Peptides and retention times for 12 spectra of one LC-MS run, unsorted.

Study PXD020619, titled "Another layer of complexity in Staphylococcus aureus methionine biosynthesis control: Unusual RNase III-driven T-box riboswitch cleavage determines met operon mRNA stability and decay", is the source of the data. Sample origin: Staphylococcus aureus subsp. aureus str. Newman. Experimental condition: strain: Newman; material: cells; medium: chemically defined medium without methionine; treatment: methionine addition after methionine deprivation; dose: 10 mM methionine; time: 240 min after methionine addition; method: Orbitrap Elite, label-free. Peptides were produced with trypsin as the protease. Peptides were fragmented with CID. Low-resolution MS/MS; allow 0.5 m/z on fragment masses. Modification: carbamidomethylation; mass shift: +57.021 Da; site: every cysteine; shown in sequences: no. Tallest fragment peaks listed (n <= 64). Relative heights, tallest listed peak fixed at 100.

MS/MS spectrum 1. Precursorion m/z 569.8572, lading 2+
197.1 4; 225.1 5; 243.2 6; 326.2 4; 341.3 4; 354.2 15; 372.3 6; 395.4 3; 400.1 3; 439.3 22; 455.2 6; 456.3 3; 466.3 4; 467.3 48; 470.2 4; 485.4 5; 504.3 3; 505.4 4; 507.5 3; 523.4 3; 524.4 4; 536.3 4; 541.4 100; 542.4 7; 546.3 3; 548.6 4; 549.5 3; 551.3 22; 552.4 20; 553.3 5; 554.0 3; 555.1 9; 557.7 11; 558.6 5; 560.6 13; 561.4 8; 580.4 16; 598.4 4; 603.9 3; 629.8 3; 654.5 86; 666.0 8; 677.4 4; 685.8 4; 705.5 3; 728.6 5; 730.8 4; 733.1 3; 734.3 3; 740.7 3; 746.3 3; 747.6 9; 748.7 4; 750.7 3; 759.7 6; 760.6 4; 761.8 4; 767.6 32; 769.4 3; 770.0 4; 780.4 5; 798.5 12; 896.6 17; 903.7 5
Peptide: ELEILPLIAK, probability 99%
What each peak is: 225.1 is b2-H2O | 243.2 is b2 | 354.2 is b3-H2O | 372.3 is b3 | 467.3 is b4-H2O | 485.4 is b4 | 523.4 is y5-H2O | 524.4 is y5-NH3 | 541.4 is y5 | 542.4 is y5 isotope | 580.4 is b5-H2O | 598.4 is b5 | 654.5 is y6 | 677.4 is b6-H2O | 767.6 is y7 | 896.6 is y8 | 903.7 is b8-H2O
RT (min): 119.6

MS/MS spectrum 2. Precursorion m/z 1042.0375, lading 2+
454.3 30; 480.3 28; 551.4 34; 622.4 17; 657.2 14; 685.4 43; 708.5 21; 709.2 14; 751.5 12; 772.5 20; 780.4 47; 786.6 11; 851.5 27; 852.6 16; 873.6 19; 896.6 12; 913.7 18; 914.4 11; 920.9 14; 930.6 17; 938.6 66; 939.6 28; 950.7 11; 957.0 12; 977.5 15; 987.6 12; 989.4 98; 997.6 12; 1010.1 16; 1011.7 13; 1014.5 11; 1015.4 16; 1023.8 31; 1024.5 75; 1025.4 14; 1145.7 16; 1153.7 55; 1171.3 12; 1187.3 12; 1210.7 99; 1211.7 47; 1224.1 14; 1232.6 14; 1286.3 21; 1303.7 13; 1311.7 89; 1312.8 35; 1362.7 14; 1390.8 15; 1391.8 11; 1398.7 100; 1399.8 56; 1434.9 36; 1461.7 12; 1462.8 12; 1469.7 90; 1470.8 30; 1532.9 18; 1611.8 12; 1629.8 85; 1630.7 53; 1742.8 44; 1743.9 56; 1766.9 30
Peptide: KIVICASTGNTSASAAAYAAR, probability 99%
What each peak is: 454.3 is b4 | 480.3 is y4 | 551.4 is y5 | 622.4 is y6 | 685.4 is b6 | 772.5 is b7 | 780.4 is y8 | 851.5 is y9 | 852.6 is y9 isotope | 873.6 is b8 | 913.7 is b9-NH3 | 930.6 is b9 | 938.6 is y10 | 939.6 is y10 isotope | 1145.7 is b11 | 1153.7 is y12 | 1210.7 is y13 | 1211.7 is y13 isotope | 1232.6 is b12 | 1303.7 is b13 | 1311.7 is y14 | 1312.8 is y14 isotope | 1390.8 is b14 | 1391.8 is b14 isotope | 1398.7 is y15 | 1399.8 is y15 isotope | 1461.7 is b15 | 1462.8 is b15 isotope | 1469.7 is y16 | 1470.8 is y16 isotope | 1532.9 is b16 | 1611.8 is y17-H2O | 1629.8 is y17 | 1630.7 is y17 isotope | 1742.8 is y18 | 1743.9 is y18 isotope | 1766.9 is b18
RT (min): 46.4

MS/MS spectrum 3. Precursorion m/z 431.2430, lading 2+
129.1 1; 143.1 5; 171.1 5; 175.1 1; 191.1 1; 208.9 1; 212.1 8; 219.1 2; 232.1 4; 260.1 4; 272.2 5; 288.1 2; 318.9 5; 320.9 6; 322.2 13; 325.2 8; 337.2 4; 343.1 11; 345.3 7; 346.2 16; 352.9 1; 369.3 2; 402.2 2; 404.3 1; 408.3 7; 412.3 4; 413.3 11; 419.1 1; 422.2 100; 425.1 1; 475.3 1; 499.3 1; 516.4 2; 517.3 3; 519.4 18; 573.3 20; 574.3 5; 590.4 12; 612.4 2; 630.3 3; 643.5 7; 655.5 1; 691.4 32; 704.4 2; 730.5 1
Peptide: GITASSLGR, probability 99%
What each peak is: 143.1 is a2 | 171.1 is b2 | 175.1 is y1 | 232.1 is y2 | 272.2 is b3 | 325.2 is b4-H2O | 337.2 is y7-H2O 2+ | 343.1 is b4 | 345.3 is y3 | 346.2 is y7 2+ | 412.3 is b5-H2O | 413.3 is b5-NH3 | 422.2 is precursor-H2O 2+ | 517.3 is b6 | 519.4 is y5 | 573.3 is y6-NH3 | 574.3 is y6-NH3 isotope | 590.4 is y6 | 630.3 is b7 | 691.4 is y7
RT (min): 26.4

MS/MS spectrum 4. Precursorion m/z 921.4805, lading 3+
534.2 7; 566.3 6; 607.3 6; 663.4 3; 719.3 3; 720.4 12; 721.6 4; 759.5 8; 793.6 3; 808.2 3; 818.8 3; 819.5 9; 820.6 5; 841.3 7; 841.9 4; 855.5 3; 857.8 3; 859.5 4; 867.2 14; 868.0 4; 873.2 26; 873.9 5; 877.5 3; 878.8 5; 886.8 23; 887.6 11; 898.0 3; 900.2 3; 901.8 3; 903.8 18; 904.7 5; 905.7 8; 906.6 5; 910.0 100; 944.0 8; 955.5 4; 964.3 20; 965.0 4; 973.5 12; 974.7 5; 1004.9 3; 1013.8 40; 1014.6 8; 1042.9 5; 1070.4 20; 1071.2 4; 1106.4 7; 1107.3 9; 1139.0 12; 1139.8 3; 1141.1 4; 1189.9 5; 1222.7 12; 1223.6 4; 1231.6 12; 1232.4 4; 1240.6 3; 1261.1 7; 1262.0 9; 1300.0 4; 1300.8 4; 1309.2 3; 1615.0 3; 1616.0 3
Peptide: QLGSTHIVVGRPITQSDNPVESYHK, probability 99%
What each peak is: 534.2 is y4 | 607.3 is b6-NH3 | 663.4 is y5 | 719.3 is b7-H2O | 720.4 is b7-NH3 | 808.2 is y14 2+ | 819.5 is b8-NH3 | 820.6 is b8-NH3 isotope | 859.5 is y7 | 886.8 is b17-H2O 2+ | 964.3 is y17 2+ | 973.5 is y8 | 974.7 is y8 isotope | 1013.8 is y18 2+ | 1070.4 is y19 2+ or y9-H2O | 1139.0 is y20 2+ | 1231.6 is b23-H2O 2+ or b23-NH3 2+ | 1261.1 is y23 2+
RT (min): 54.2

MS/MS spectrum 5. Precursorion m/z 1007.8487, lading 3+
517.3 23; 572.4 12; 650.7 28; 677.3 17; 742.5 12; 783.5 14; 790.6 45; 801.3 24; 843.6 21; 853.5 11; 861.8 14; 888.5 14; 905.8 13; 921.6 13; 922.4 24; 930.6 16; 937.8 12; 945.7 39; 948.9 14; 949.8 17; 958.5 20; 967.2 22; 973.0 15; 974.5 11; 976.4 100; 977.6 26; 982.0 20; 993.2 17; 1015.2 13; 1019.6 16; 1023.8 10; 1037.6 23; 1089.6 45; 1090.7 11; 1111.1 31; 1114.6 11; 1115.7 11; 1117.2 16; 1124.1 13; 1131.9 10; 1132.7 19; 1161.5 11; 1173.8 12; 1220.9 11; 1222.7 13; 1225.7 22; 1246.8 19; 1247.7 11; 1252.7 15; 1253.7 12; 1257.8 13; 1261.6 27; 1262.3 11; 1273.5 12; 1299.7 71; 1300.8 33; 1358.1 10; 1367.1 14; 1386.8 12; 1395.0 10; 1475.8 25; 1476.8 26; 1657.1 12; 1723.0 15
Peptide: ATNTLATQFALNSFNQPIIWLCGGLDR, probability 99%
What each peak is: 517.3 is y5 | 572.4 is b6 | 650.7 is y11 2+ | 677.3 is y6 | 783.5 is b8-H2O | 790.6 is y7 | 801.3 is b8 | 888.5 is y15 2+ | 930.6 is b9-H2O | 945.7 is y16 2+ | 967.2 is b18 2+ | 976.4 is y8 | 977.6 is y8 isotope | 1019.6 is b10 | 1023.8 is b19 2+ | 1037.6 is y18 2+ | 1089.6 is y9 | 1090.7 is y9 isotope | 1111.1 is y19 2+ | 1114.6 is b11-H2O | 1115.7 is b11-NH3 | 1132.7 is b11 | 1225.7 is y21 2+ | 1246.8 is b12 | 1247.7 is b12 isotope | 1261.6 is y22 2+ | 1299.7 is y11 | 1300.8 is y11 isotope | 1367.1 is b25 2+ | 1475.8 is y26 2+ | 1723.0 is b16
RT (min): 147.7

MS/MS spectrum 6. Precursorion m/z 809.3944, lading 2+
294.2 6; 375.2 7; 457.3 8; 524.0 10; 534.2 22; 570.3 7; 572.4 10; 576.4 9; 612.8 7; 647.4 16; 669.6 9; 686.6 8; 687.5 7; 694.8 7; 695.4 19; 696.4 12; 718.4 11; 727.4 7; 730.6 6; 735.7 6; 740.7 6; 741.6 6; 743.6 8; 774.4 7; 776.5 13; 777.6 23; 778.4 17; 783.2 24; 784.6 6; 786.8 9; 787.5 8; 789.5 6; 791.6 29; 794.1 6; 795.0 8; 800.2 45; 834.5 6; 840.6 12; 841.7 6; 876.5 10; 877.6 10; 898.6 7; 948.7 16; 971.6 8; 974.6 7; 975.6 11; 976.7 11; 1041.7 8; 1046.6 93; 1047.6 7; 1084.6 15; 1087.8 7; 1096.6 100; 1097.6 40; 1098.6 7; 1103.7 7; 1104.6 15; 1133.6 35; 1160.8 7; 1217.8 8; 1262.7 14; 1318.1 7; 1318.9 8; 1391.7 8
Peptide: LIEESPCAALTEER, probability 99%
What each peak is: 457.3 is a4 | 524.0 is y9 2+ | 534.2 is y4 | 572.4 is b5 | 647.4 is y5 | 669.6 is b6 | 718.4 is y6 | 789.5 is y7 | 800.2 is precursor-H2O 2+ | 971.6 is b9 | 1046.6 is y9 | 1047.6 is y9 isotope | 1084.6 is b10 | 1133.6 is y10 | 1262.7 is y11 | 1391.7 is y12
RT (min): 66.7

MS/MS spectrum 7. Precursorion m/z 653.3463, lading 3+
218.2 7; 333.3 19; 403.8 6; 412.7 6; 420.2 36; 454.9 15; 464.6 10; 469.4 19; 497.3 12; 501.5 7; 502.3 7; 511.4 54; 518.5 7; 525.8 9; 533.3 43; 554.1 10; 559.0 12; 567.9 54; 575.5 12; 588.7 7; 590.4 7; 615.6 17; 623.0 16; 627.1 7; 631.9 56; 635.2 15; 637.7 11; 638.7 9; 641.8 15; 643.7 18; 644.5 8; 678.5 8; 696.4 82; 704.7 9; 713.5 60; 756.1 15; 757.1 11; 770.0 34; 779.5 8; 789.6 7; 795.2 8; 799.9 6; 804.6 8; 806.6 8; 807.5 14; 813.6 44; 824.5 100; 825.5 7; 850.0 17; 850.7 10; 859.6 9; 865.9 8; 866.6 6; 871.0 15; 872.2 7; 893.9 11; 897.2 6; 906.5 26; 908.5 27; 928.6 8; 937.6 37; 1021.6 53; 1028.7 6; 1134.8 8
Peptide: VQHLTAEEIIQYISDAK, probability 99%
What each peak is: 218.2 is y2 | 333.3 is y3 | 412.7 is y7 2+ | 420.2 is y4 | 454.9 is b8 2+ | 469.4 is y8 2+ | 511.4 is b9 2+ | 525.8 is y9 2+ | 533.3 is y5 | 559.0 is b10-H2O 2+ | 567.9 is b10 2+ | 590.4 is y10 2+ | 623.0 is b11-H2O 2+ | 631.9 is b11 2+ | 678.5 is y6-H2O | 696.4 is y6 | 713.5 is b12 2+ | 770.0 is b13 2+ | 779.5 is b7 | 804.6 is b14-H2O 2+ | 806.6 is y7-H2O | 807.5 is y7-NH3 | 813.6 is b14 2+ | 824.5 is y7 | 825.5 is y7 isotope | 865.9 is y15 2+ | 871.0 is b15 2+ | 906.5 is b16 2+ | 908.5 is b8 | 937.6 is y8 | 1021.6 is b9 | 1134.8 is b10
RT (min): 115.6

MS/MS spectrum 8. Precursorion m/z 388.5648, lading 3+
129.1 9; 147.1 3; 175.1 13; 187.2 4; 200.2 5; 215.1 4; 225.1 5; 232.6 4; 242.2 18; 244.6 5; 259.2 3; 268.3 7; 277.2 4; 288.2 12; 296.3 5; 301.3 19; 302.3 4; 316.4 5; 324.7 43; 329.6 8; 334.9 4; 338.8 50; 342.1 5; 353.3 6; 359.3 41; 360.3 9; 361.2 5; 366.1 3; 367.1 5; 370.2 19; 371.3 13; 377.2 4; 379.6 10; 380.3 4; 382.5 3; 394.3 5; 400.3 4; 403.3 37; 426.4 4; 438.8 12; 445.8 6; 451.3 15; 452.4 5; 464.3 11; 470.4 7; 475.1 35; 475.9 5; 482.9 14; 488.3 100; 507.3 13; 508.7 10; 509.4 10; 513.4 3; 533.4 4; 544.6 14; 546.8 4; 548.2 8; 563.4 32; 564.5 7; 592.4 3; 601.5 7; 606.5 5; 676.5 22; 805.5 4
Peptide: AKLSYLEAIR, probability 99%
What each peak is: 175.1 is y1 | 200.2 is b2 | 288.2 is y2 | 301.3 is y5 2+ | 338.8 is b6 2+ | 359.3 is y3 | 360.3 is y3 isotope | 400.3 is b4 | 403.3 is b7 2+ | 426.4 is y7 2+ | 438.8 is b8 2+ | 470.4 is y4-H2O | 482.9 is y8 2+ | 488.3 is y4 | 563.4 is b5 | 564.5 is b5 isotope | 601.5 is y5 | 676.5 is b6 | 805.5 is b7
RT (min): 52.0

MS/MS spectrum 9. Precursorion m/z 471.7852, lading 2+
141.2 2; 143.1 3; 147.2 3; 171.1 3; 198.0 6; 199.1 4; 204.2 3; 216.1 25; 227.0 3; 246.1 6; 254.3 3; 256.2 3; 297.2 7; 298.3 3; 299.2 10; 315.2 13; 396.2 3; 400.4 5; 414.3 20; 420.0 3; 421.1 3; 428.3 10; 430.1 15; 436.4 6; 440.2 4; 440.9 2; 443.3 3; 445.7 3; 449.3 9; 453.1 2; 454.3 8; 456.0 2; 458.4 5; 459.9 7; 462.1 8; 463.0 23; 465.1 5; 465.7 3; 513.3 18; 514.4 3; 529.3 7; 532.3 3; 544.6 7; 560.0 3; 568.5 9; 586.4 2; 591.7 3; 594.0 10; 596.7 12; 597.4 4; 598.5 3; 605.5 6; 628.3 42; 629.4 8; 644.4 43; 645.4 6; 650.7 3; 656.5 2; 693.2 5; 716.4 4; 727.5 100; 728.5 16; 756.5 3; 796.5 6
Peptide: SKVDVPGLK, probability 99%
What each peak is: 147.2 is y1 | 216.1 is b2 | 297.2 is b3-H2O | 299.2 is y3-H2O | 315.2 is b3 | 414.3 is y4 | 428.3 is y8 2+ | 463.0 is precursor-H2O 2+ | 513.3 is y5 | 514.4 is y5 isotope | 529.3 is b5 | 628.3 is y6 | 629.4 is y6 isotope | 727.5 is y7 | 728.5 is y7 isotope | 796.5 is b8
RT (min): 30.9

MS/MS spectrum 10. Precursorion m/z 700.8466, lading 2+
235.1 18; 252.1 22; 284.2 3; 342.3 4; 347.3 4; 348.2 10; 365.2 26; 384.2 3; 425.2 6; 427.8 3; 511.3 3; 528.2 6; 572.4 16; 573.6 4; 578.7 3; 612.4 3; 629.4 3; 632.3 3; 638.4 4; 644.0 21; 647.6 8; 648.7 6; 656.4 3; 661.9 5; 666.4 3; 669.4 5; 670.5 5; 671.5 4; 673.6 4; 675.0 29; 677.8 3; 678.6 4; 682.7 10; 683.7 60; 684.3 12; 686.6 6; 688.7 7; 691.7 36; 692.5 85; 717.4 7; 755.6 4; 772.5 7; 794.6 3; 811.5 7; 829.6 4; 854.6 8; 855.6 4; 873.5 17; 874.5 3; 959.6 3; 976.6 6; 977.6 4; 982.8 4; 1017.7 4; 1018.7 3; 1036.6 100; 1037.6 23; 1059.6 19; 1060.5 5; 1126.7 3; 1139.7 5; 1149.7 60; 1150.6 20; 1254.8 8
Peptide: NHIYTTVFYDK, probability 99%
What each peak is: 235.1 is b2-NH3 | 252.1 is b2 | 347.3 is b3-H2O | 348.2 is b3-NH3 | 365.2 is b3 | 425.2 is y3 | 511.3 is b4-NH3 | 528.2 is b4 | 572.4 is y4 | 612.4 is b5-NH3 | 629.4 is b5 | 644.0 is y10 2+ | 691.7 is precursor-H2O 2+ | 772.5 is y6 | 811.5 is b7-H2O | 829.6 is b7 | 873.5 is y7 | 874.5 is y7 isotope | 959.6 is b8-NH3 | 976.6 is b8 | 977.6 is b8 isotope | 1036.6 is y8 | 1037.6 is y8 isotope | 1139.7 is b9 | 1149.7 is y9 | 1150.6 is y9 isotope | 1254.8 is b10
RT (min): 52.6

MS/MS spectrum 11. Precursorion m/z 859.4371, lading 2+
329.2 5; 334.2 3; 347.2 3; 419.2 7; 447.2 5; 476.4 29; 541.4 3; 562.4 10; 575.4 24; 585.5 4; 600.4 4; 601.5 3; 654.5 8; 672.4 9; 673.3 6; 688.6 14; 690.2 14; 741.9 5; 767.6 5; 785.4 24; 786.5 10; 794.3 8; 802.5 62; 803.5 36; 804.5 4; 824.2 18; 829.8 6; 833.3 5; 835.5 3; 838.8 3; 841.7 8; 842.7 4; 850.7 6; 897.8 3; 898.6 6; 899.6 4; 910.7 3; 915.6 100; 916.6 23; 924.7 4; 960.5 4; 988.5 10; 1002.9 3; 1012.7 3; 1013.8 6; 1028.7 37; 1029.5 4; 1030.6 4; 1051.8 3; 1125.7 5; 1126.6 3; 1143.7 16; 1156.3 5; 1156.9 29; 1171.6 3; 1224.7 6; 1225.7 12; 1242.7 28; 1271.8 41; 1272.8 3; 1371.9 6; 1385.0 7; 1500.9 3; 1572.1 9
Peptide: MSDLDQILNLVEEAK, probability 99%
What each peak is: 329.2 is y3-H2O | 334.2 is b3 | 347.2 is y3 | 447.2 is b4 | 476.4 is y4 | 562.4 is b5 | 575.4 is y5 | 672.4 is b6-H2O | 688.6 is y6 | 690.2 is b6 | 794.3 is y14 2+ | 802.5 is y7 | 850.7 is precursor-H2O 2+ | 915.6 is y8 | 916.6 is b8 | 1012.7 is b9-H2O | 1028.7 is y9 | 1030.6 is b9 | 1125.7 is b10-H2O | 1143.7 is b10 | 1156.9 is y10 | 1224.7 is b11-H2O | 1225.7 is b11-NH3 | 1242.7 is b11 | 1271.8 is y11 | 1272.8 is y11 isotope | 1371.9 is b12 | 1385.0 is y12 | 1500.9 is b13 | 1572.1 is b14
RT (min): 146.8

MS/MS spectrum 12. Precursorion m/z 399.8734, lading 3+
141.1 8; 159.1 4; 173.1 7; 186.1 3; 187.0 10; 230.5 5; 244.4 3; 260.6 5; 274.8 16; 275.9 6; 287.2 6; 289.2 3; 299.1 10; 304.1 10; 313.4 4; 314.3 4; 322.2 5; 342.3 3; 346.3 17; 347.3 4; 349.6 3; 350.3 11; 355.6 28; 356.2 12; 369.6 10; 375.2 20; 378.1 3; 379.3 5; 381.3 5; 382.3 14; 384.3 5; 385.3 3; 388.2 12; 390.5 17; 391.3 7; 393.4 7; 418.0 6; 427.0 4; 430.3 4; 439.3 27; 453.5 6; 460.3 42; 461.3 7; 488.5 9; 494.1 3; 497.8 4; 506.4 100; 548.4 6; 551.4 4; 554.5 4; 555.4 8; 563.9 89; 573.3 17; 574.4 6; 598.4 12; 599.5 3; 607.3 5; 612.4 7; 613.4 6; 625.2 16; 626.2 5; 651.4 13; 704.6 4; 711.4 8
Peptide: ADGHLMINAQK, probability 99%
What each peak is: 187.0 is b2 | 287.2 is y5 2+ | 304.1 is b6-H2O 2+ | 346.3 is y3 | 369.6 is b7 2+ | 381.3 is b4 | 460.3 is y4 | 461.3 is y4 isotope | 506.4 is y9 2+ | 563.9 is y10 2+ | 573.3 is y5 | 574.4 is y5 isotope | 625.2 is b6 | 626.2 is b6 isotope
RT (min): 24.5